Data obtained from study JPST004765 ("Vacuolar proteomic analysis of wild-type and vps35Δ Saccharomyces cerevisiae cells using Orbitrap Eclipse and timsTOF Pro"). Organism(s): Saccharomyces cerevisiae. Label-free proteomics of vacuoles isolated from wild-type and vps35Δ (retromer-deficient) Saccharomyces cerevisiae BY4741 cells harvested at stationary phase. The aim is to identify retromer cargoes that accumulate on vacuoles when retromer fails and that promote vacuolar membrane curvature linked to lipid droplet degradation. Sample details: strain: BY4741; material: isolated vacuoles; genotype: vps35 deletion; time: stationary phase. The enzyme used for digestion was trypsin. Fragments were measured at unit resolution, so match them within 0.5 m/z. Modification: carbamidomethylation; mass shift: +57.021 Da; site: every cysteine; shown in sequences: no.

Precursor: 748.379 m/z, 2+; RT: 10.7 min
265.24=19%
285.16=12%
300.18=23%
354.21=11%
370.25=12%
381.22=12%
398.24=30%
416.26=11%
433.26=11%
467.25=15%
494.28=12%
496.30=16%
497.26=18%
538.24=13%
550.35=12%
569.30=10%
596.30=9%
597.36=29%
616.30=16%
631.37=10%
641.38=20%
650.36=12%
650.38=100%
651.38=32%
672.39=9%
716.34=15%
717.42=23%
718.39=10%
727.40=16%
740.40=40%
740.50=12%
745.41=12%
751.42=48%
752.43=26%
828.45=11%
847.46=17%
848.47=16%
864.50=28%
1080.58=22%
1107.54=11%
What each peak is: 496.30 = y4 | 650.38 = y6 | 751.42 = y7 | 864.50 = y8 | 497.26 = y9++ | 1080.58 = y10 | 597.36 = y11++ | 416.26 = b4 | 745.41 = b7 | 381.22 = y3-H2O | 847.46 = y8-NH3 | 285.16 = b3-H2O | 398.24 = b4-H2O | 727.40 = b7-H2O | 828.45 = b8-H2O | 717.42 = a7 | 651.38 = y6 13C | 752.43 = y7 13C
Candidates:
#1 SQSLSEITPGPHSR, near certain
Modified residues: none
Theoretical neutral mass: 1494.7427 Da
Bond coverage: 7 of 13
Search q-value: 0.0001
Source protein: Oxysterol-binding protein homolog 1 (SWH1, P35845)
Residues: 488-501
Organism: Saccharomyces cerevisiae